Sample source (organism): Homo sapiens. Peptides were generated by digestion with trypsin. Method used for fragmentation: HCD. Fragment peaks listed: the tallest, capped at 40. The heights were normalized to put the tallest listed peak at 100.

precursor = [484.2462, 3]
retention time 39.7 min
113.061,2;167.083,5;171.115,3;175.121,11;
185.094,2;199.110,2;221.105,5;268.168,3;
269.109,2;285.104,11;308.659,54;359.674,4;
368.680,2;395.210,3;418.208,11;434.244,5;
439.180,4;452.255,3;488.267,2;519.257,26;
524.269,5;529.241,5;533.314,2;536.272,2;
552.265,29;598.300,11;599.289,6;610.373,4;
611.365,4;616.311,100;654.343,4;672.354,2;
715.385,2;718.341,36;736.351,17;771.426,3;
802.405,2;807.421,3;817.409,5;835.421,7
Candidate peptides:
- M[Oxidation]HPGLPSVPTQDR - 0.99
Matched intensity: 91% | Cleavages seen: 9 of 12 | Protein match: Major facilitator superfamily domain-containing protein 4A (MFSD4A, Q8N468) | Protein positions: 490-502 | Measured neutral mass: 1449.717 Da | Stretches of unproven order: M1-H2, P3-G4, Q11-D12
Explained peaks: 167.083 (internal PS-H2O), 171.115 (internal GL), 175.121 (y1), 185.094 (internal PS), 199.110 (internal PT), 221.105 (b2-CH4SO), 268.168 (internal PGL), 285.104 (b2), 308.659 (y5^2+), 359.674 (b7-H2O^2+), 368.680 (b7^2+), 418.208 (y3), 439.180 (b4), 452.255 (internal PGLPS), 488.267 (b5-CH4SO), 519.257 (y4), 524.269 (a5), 552.265 (b5), 598.300 (y5-H2O), 599.289 (y5-NH3), 616.311 (y5), 672.354 (b7-CH4SO), 715.385 (y6), 718.341 (b7-H2O), 736.351 (b7), 771.426 (b8-CH4SO), 802.405 (y7), 807.421 (a8), 817.409 (b8-H2O), 835.421 (b8)